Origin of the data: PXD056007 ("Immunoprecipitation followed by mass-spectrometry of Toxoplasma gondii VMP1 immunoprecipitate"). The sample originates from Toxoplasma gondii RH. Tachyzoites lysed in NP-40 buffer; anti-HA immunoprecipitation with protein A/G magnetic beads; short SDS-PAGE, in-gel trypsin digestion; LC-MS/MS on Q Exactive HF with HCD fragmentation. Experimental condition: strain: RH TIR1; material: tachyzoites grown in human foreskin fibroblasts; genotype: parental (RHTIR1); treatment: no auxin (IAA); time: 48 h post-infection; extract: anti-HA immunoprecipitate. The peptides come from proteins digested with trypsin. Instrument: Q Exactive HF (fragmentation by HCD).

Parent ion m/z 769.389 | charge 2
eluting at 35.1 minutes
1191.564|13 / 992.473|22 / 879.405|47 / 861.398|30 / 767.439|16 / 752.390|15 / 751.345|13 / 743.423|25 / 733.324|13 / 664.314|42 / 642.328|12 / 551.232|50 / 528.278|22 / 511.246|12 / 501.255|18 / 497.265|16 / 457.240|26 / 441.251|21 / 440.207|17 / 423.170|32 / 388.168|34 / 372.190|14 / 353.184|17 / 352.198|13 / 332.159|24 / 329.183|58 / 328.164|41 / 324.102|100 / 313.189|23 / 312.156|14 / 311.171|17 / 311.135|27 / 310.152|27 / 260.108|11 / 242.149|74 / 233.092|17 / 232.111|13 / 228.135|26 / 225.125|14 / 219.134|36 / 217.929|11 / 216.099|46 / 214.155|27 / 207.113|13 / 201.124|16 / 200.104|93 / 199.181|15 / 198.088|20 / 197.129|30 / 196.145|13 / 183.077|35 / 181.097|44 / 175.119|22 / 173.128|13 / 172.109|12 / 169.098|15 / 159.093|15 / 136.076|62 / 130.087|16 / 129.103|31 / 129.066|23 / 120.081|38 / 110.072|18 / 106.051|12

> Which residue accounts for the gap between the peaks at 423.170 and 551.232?
Observed difference: 128.062. Matching residue: glutamine (Q). Residue mass: 128.059.

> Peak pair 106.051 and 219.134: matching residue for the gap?
The spacing comes out at 113.083. That corresponds to leucine or isoleucine (L/I), residue mass 113.084.

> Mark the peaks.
{"106.05": "y1", "136.08": "imm(Y)", "201.12": "y2-H2O", "219.13": "y2", "313.19": "internal IQA", "324.10": "b2", "328.16": "internal QAQ", "329.18": "y3-H2O", "388.17": "internal C[+57.0215]VQ", "423.17": "b3", "457.24": "internal QLSQ", "528.28": "y5-H2O", "551.23": "b4", "664.31": "b5", "751.35": "b6", "861.40": "b7-H2O", "879.41": "b7"}

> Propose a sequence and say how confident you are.
YC[+57.0215]VQLSQIQAQIS, probability 99%

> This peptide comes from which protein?
Keratin, type I cytoskeletal 10 (KRT10, P13645, Homo sapiens), residues 400 to 412.